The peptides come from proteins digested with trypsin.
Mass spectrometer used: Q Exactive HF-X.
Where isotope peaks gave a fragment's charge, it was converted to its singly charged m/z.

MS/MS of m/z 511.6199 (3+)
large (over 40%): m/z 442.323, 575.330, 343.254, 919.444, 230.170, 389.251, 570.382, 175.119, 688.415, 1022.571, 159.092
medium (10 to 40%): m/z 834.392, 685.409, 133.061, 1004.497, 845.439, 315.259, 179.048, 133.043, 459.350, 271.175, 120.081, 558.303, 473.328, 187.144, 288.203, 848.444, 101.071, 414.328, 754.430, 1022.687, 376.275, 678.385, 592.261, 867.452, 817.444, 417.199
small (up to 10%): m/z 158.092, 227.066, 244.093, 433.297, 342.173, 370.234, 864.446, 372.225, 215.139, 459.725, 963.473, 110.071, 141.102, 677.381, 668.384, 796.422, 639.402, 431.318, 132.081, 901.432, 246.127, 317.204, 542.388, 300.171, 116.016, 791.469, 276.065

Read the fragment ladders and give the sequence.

Precursor m/z 511.6199 at 3+ works out to 1531.838 Da neutral mass.

Reading from the C-terminal end, the y series starts at water plus a proton (19.018):
y1 175.119: +156.101 = R
y2 288.203: +113.084 = L/I
y3 389.251: +101.048 = T
y4 575.330: +186.079 = W
y5 688.415: +113.085 = L/I
y6 848.444: +160.029 = C(+57.02)
y7 963.473: +115.029 = tentatively D
From the final y ion to the full peptide (MH+): 569.37 = an unread stretch

b ladder as read from the N-terminus, with a proton (1.007) as the base:
b1 343.254: +342.247 = L/I with the terminal +229.16
b2 442.323: +99.069 = V
b3 570.382: +128.059 = Q
b4 685.409: +115.027 = tentatively D
b5 845.439: +160.030 = C(+57.02)

These singly charged ions give only part of the sequence: [+229.1629]-LVQ{115.027}C[+57.0215]LWTLR. I and L are not distinguished.

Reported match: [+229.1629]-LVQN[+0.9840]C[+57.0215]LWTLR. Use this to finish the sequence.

N[+0.9840] accounts for the 115.027 gap (calc. 115.027).
The whole peptide comes to 1531.838 Da, against 1531.838 measured.

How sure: secure
What each peak is: {"442.323": "b2", "575.330": "y4", "343.254": "b1", "230.170": "intact tag", "389.251": "y3", "570.382": "b3", "175.119": "y1", "688.415": "y5", "159.092": "imm. W", "685.409": "b4", "845.439": "b5", "315.259": "a1", "133.043": "imm. C(cam)", "271.175": "y2-NH3", "558.303": "y4-NH3", "187.144": "int(TL-CO)", "288.203": "y2", "848.444": "y6", "101.071": "imm. Q", "414.328": "a2", "817.444": "a5", "158.092": "y1-NH3", "244.093": "int(QN[+0.9840])", "372.225": "y3-NH3", "215.139": "int(TL)", "963.473": "y7", "668.384": "b4-NH3", "542.388": "a3", "300.171": "int(LW)", "276.065": "int(N[+0.9840]C[+57.0215])"}